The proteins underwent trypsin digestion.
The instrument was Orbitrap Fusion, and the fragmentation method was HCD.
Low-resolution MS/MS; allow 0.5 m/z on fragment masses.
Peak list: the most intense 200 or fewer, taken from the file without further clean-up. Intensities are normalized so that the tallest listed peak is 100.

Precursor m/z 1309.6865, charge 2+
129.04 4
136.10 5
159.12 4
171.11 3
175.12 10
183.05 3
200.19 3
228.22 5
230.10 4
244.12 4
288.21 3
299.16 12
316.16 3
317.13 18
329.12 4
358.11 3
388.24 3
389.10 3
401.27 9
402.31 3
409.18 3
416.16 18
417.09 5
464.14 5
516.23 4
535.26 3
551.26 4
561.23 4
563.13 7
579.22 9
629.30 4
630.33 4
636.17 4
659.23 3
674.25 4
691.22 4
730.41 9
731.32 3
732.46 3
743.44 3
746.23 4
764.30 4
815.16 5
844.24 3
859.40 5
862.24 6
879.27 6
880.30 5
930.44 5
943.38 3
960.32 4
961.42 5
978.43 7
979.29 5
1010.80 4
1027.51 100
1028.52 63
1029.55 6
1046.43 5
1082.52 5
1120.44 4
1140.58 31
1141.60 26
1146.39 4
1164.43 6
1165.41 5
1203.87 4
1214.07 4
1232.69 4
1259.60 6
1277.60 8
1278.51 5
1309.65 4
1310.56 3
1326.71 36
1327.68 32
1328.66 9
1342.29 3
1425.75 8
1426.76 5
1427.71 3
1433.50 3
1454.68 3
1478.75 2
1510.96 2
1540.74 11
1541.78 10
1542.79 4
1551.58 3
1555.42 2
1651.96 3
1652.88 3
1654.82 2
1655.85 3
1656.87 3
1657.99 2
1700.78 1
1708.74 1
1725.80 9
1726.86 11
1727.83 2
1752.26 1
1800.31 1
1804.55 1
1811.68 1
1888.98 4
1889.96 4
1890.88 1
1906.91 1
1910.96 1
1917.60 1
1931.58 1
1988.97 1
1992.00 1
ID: GEKSTQVYGQDVWLPAETLDLIR (probable)
PTMs: none | Calculated monoisotopic mass: 2617.3388 Da | Explained intensity: 53% | Bonds covered: 13 of 22 | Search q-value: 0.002
Annotation:
- 175.12: y1
- 288.21: y2
- 401.27: y3
- 516.23: y4
- 629.30: y5
- 859.40: y7
- 930.44: y8
- 1027.51: y9
- 1140.58: y10
- 1326.71: y11
- 1425.75: y12
- 1540.74: y13
- 1725.80: y15
- 1478.75: b13
- 730.41: y6 or b7
- 136.10: imm(Y)
- 402.31: y3 13C
- 1028.52: y9 13C
- 1141.60: y10 13C
- 1327.68: y11 13C
- 1426.76: y12 13C
- 1541.78: y13 13C
- 1726.86: y15 13C